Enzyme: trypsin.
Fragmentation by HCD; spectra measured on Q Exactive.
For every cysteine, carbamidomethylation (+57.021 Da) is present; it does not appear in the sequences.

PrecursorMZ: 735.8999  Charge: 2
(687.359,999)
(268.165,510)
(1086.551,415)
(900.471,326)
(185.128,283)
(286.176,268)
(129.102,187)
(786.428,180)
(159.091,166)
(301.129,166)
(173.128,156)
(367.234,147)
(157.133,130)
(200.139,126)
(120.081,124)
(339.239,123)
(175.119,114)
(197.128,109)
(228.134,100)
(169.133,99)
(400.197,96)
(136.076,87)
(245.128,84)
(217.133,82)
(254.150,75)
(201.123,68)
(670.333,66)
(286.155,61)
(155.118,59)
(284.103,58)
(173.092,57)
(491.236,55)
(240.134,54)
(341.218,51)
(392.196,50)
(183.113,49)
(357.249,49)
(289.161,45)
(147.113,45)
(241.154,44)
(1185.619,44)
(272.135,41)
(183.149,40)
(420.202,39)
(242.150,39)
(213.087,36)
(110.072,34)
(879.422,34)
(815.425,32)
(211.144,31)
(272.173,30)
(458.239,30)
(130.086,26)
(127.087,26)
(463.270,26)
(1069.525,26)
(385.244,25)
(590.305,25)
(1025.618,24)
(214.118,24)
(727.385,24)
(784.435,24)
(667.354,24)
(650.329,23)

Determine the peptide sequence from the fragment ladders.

The 2+ precursor at m/z 735.8999 corresponds to a neutral mass of 1469.785 Da.

y ions: C-terminus first, starting mass water plus a proton (19.018):
y1 175.119: +156.101 = R
y2 289.161: +114.042 = N
y3 420.202: +131.041 = M
y4 491.236: +71.034 = A
y5 590.305: +99.069 = V
y6 687.359: +97.054 = P
y7 786.428: +99.069 = V
y8 900.471: +114.043 = N
y9 1086.551: +186.080 = W
y10 1185.619: +99.068 = V
From: last y ion; to: whole peptide (MH+); difference: 285.17 = an unassigned stretch

b series, read from the N-terminus, starting from a proton (1.007):
b2 185.128: +184.121 = a gap consistent with A + L/I
b3 286.176: +101.048 = T
b4 385.244: +99.068 = V
b(n) 784.435: +399.191 = an unassigned stretch

Together the steps give [gap 184.121]TVWNVPVAMNR, with each open stretch written as its mass.

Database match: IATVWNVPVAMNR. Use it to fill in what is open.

The gap of 184.121 is IA, calculated 184.121.
The whole peptide comes to 1469.781 Da, against 1469.785 measured.

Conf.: 0.99
Labelled peaks:
157.133,a2
159.091,Imm-W
169.133,VP-CO internal
173.092,AT internal
173.128,TV-CO internal
175.119,y1
183.113,TV-H2O internal
185.128,b2
197.128,VP internal
201.123,TV internal
214.118,NV internal
268.165,b3-H2O
272.135,y2-NH3
286.155,VW internal
286.176,b3
289.161,y2
301.129,WN internal
357.249,a4
367.234,b4-H2O
385.244,b4
400.197,VWN internal
420.202,y3
458.239,ATVW internal
491.236,y4
590.305,y5
667.354,b6-H2O
670.333,y6-NH3
687.359,y6
727.385,precursor-NH3++
784.435,b7
786.428,y7
900.471,y8
1069.525,y9-NH3
1086.551,y9
1185.619,y10